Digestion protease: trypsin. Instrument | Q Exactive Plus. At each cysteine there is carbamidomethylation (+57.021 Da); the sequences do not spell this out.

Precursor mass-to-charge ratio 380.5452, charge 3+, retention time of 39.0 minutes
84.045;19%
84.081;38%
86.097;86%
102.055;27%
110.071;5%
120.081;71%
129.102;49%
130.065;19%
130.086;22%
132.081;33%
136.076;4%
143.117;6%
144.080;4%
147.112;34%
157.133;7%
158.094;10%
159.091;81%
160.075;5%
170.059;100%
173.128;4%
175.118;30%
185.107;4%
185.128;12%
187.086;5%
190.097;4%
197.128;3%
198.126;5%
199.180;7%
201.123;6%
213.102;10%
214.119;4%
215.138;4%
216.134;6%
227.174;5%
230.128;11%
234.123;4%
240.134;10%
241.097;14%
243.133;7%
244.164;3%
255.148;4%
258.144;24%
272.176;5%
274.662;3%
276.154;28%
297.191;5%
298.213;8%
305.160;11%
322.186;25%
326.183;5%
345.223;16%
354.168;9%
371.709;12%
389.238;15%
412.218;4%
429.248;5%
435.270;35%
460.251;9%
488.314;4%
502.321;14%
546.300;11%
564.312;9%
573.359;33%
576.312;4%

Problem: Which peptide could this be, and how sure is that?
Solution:
- SKVNFEIFR (prob. 99%)

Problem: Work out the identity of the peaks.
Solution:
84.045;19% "imm(E-H2O)"
84.081;38% "imm(K-NH3)"
86.097;86% "imm(L/I)"
102.055;27% "imm(E)"
110.071;5% "?"
120.081;71% "imm(F)"
129.102;49% "?"
130.065;19% "?"
130.086;22% "?"
132.081;33% "?"
136.076;4% "?"
143.117;6% "?"
144.080;4% "?"
147.112;34% "?"
157.133;7% "?"
158.094;10% "y1-NH3"
159.091;81% "?"
160.075;5% "?"
170.059;100% "?"
173.128;4% "?"
175.118;30% "y1"
185.107;4% "?"
185.128;12% "?"
187.086;5% "?"
190.097;4% "?"
197.128;3% "?"
198.126;5% "b2-H2O"
199.180;7% "?"
201.123;6% "?"
213.102;10% "?"
214.119;4% "?"
215.138;4% "?"
216.134;6% "b2"
227.174;5% "?"
230.128;11% "?"
234.123;4% "?"
240.134;10% "?"
241.097;14% "?"
243.133;7% "?"
244.164;3% "?"
255.148;4% "?"
258.144;24% "?"
272.176;5% "?"
274.662;3% "?"
276.154;28% "?"
297.191;5% "b3-H2O"
298.213;8% "?"
305.160;11% "y2-NH3"
322.186;25% "y2"
326.183;5% "?"
345.223;16% "?"
354.168;9% "?"
371.709;12% "?"
389.238;15% "?"
412.218;4% "b4-NH3"
429.248;5% "b4"
435.270;35% "y3"
460.251;9% "?"
488.314;4% "?"
502.321;14% "?"
546.300;11% "y4-H2O"
564.312;9% "y4"
573.359;33% "?"
576.312;4% "b5"

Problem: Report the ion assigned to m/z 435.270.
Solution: The peak at m/z 435.270 belongs to y3, i.e. the last 3 residues (IFR), charge 1+.

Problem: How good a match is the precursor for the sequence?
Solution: Error in ppm: +0.2 (calculated m/z 380.5451).